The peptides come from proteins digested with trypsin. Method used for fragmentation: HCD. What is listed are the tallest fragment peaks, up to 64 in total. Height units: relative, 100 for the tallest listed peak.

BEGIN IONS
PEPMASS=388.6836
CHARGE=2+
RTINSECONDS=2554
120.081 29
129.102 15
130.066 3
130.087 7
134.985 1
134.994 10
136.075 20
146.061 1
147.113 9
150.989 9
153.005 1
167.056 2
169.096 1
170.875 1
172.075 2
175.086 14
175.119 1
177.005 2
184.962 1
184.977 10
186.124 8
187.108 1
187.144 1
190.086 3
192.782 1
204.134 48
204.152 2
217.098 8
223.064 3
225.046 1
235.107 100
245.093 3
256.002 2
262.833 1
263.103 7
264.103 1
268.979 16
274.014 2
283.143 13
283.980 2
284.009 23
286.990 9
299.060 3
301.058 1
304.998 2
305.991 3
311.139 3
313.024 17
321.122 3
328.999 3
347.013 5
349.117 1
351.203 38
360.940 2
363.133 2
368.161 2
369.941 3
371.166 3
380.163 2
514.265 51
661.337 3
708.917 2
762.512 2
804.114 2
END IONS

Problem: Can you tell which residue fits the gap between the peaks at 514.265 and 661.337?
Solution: Between the peaks lies a gap of 147.072, matching phenylalanine (F), for which the residue mass is 147.068.

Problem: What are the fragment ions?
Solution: 147.113 = y1; 204.134 = y2; 351.203 = y3; 514.265 = y4; 661.337 = y5; 263.103 = b2; 129.102 = y1-H2O; 130.087 = y1-NH3; 186.124 = y2-H2O; 187.108 = y2-NH3; 245.093 = b2-H2O; 235.107 = a2; 283.143 = int(FY-CO); 311.139 = int(FY); 368.161 = int(YFG); 120.081 = immonium F; 136.075 = immonium Y

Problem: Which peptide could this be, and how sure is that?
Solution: DFYFGK
Est. probability: 99%